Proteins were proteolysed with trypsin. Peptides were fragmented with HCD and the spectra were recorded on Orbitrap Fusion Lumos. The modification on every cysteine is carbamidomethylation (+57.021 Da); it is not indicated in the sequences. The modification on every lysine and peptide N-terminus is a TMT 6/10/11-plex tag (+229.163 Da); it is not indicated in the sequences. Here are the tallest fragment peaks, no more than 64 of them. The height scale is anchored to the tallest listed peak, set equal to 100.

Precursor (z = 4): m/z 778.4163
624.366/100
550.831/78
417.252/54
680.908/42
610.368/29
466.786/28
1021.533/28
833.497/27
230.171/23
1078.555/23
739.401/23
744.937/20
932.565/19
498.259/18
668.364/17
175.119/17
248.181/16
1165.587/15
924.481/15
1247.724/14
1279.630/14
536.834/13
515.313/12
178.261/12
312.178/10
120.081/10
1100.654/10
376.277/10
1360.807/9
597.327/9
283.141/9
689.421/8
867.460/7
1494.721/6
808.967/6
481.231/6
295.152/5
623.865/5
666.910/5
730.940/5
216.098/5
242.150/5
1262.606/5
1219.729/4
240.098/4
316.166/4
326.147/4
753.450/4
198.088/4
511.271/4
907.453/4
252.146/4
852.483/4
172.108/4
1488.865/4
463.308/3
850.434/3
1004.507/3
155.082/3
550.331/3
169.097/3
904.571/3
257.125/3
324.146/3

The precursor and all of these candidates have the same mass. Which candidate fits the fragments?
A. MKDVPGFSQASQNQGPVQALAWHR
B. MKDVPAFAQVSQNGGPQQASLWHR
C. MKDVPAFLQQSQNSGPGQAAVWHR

Choose C, MKDVPAFLQQSQNSGPGQAAVWHR. Per candidate, the matched b and y ions number 8 for A, 12 for B and 29 for C.

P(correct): 0.99
Identified fragments:
175.119,y1
312.178,y2
498.259,y3
597.327,y4
668.364,y5
739.401,y6
867.460,y7
924.481,y8
1021.533,y9
511.271,y9++
1078.555,y10
1165.587,y11
1279.630,y12
1494.721,y14
833.497,b3
417.252,b3++
932.565,b4
466.786,b4++
515.313,b5++
1100.654,b6
550.831,b6++
1247.724,b7
624.366,b7++
1360.807,b8
680.908,b8++
1488.865,b9
744.937,b9++
808.967,b10++
852.483,b11++
295.152,y2-NH3
481.231,y3-NH3
850.434,y7-NH3
907.453,y8-NH3
1004.507,y9-NH3
1262.606,y12-NH3
904.571,a4
1219.729,a7
155.082,int. GP
169.097,int. PA
198.088,int. QS-H2O
216.098,int. QS
242.150,int. LQ
257.125,int. QQ
283.141,int. PGQ
316.166,int. PAF
324.146,int. WH
120.081,imm F
230.171,whole tag